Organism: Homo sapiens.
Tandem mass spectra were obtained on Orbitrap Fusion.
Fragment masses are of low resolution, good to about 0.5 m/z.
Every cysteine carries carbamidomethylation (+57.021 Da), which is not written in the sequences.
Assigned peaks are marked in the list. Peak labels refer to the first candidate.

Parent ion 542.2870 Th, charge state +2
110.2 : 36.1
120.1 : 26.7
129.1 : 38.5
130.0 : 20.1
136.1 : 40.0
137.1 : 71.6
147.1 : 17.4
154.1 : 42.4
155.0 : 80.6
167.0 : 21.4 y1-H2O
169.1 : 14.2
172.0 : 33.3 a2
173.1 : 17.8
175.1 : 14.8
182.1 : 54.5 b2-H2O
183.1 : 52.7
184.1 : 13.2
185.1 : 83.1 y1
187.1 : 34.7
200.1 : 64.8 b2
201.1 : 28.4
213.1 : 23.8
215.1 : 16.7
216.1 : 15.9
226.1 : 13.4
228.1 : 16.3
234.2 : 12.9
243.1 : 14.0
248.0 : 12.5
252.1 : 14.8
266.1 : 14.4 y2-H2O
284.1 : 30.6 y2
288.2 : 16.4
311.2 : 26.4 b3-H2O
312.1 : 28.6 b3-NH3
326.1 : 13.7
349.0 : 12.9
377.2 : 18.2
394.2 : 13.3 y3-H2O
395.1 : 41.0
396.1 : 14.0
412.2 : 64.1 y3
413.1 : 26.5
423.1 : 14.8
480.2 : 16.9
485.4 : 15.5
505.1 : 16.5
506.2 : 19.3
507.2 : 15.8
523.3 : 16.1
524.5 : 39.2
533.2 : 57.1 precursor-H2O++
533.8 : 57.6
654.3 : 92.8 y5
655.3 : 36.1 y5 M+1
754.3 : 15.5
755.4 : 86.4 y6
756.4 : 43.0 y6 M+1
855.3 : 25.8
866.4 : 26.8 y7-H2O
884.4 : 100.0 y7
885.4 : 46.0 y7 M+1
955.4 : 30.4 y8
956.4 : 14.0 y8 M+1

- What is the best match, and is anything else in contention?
  QAETLEQVR(+10)
Match probability: 99%